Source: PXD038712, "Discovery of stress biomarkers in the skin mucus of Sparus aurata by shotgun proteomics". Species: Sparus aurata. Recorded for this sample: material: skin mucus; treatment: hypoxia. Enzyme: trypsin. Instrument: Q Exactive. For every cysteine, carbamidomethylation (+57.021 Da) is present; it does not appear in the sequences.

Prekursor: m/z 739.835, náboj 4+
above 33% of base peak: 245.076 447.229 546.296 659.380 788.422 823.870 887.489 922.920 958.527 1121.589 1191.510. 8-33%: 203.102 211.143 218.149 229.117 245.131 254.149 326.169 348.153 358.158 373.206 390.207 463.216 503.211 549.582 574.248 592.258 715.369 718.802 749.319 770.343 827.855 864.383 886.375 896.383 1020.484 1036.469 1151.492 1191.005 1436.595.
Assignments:
- 218.149: y2
- 1036.469: y9
- 1151.492: y10
- 770.343: y14^2
- 827.855: y15^2
- 896.383: y16^2
- 1191.005: y21^2
- 864.383: y23^3
- 203.102: b2
- 463.216: b4
- 348.153: b3-H2O
- 1191.510: y21^2 isotope
Top hit: TTYPIDETMIHN(+0.98)GPPHDSNFGYSYAK (high, 90%)
Mods: deamidation on N12
Share of listed intensity explained: 19%
Cleavages seen: 10 of 25
Protein: GDP-L-fucose synthase (GFUS, A0A671UWY8)
Protein positions: 125-150
Measured neutral mass: 2955.311 Da